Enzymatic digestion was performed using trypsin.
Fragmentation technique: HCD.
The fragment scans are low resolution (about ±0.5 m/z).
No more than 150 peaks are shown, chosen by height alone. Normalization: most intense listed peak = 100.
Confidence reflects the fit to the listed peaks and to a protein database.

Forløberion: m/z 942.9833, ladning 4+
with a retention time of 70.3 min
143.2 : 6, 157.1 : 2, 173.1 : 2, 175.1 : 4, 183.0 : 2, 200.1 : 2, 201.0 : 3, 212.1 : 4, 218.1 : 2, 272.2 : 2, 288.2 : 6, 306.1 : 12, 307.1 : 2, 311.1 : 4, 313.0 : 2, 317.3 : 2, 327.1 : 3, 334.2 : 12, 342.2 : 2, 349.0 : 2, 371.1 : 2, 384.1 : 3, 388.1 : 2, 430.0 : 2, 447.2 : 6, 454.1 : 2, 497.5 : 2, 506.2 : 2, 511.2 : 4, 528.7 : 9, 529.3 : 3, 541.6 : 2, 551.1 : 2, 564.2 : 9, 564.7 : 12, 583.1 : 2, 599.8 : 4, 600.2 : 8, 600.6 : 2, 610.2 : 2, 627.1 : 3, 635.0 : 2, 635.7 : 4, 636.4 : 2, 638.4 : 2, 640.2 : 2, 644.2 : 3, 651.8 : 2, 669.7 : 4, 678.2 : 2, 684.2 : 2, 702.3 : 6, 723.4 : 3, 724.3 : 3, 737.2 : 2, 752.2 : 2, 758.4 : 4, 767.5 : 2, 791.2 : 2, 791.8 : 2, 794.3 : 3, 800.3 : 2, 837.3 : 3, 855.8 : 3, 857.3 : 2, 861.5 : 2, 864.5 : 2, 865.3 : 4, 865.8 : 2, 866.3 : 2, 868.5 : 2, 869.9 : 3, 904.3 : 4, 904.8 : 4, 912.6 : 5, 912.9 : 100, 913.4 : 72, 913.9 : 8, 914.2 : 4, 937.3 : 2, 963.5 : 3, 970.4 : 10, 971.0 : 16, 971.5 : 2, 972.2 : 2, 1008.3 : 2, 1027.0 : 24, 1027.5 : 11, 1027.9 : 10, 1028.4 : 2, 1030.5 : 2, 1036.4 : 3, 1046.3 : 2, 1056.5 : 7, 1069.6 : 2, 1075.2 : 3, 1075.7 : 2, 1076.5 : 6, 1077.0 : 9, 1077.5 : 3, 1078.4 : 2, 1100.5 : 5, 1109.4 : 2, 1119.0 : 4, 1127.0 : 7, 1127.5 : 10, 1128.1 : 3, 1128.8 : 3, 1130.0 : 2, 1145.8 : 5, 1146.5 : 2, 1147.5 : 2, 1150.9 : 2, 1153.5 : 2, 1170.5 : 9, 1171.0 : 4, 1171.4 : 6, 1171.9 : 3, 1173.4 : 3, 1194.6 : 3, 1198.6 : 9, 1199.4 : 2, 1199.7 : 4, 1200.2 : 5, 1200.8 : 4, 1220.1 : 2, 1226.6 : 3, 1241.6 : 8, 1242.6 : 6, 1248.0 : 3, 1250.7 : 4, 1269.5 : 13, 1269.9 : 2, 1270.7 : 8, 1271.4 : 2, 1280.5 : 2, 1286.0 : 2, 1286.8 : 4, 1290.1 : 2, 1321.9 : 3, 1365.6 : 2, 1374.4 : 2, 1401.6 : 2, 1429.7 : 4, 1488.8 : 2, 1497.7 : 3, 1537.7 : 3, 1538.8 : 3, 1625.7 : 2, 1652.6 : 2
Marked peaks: 175.1 (y1) | 288.2 (y2) | 912.9 (y15(2+)) | 970.4 (y16(2+)) | 1027.0 (y17(2+)) | 1077.0 (y18(2+)) | 1127.0 (y19(2+)) | 1170.5 (y20(2+)) | 1250.7 (y21(2+)) | 1286.0 (y22(2+)) | 334.2 (b2) | 447.2 (b3) | 702.3 (b5) | 1056.5 (b8) | 528.7 (b8(2+)) | 564.7 (b9(2+)) | 1198.6 (b10) | 1269.5 (b11) | 1429.7 (b12) | 1497.7 (y12-NH3) | 306.1 (a2) | 1199.4 (b10 iso1)
Candidate: [Carbamidomethyl]-LYLVRPEQAAAC[Carbamidomethyl]STVLDPNVLVTC[Carbamidomethyl]NRPEQEIR 0.65 or something else 0.35
Measured neutral mass: 3767.904 Da